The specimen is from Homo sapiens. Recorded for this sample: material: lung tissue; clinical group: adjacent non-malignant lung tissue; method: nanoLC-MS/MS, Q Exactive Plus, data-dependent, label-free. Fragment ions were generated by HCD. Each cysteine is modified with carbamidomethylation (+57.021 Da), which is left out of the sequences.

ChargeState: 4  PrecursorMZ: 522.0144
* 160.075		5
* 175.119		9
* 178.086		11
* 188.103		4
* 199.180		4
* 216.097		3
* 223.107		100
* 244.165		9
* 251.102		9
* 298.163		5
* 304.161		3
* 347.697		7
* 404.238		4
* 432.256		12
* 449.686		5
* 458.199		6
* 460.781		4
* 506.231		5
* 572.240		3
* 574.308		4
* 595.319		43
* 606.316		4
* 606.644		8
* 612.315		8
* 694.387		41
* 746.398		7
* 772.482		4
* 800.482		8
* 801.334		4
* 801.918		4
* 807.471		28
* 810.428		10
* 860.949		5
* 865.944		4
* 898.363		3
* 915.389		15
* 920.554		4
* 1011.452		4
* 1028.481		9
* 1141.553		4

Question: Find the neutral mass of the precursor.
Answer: Mass (neutral) 2084.028 Da, computed as (m/z − 1.00728) × 4.

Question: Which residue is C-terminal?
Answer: Residue: arginine (R).

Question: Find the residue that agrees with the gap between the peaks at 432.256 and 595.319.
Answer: The step is 163.063; tyrosine (Y) has residue mass 163.063 and matches it.

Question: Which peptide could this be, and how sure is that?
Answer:
#1 SYNTQGRDNELLVYKER - 99%

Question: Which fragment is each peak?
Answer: 175.119 (y1) | 188.103 (internal NT-CO) | 216.097 (internal NT) | 223.107 (a2) | 251.102 (b2) | 298.163 (y4^2+) | 304.161 (y2) | 347.697 (y5^2+) | 404.238 (y6^2+) | 432.256 (y3) | 460.781 (y7^2+) | 574.308 (y14^3+) | 595.319 (y4) | 612.315 (y15^3+) | 694.387 (y5) | 746.398 (y12^2+) | 801.918 (y13-NH3^2+) | 807.471 (y6) | 810.428 (y13^2+) | 860.949 (y14^2+) | 920.554 (y7)

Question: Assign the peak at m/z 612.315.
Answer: m/z: 612.315 | Ion: y15^3+ | Description: the last 15 residues (NTQGRDNELLVYKER), charge 3+

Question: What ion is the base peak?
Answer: m/z 223.107 is due to a2, that is, the first 2 residues (SY), charge 1+, minus CO.

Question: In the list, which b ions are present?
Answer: b2.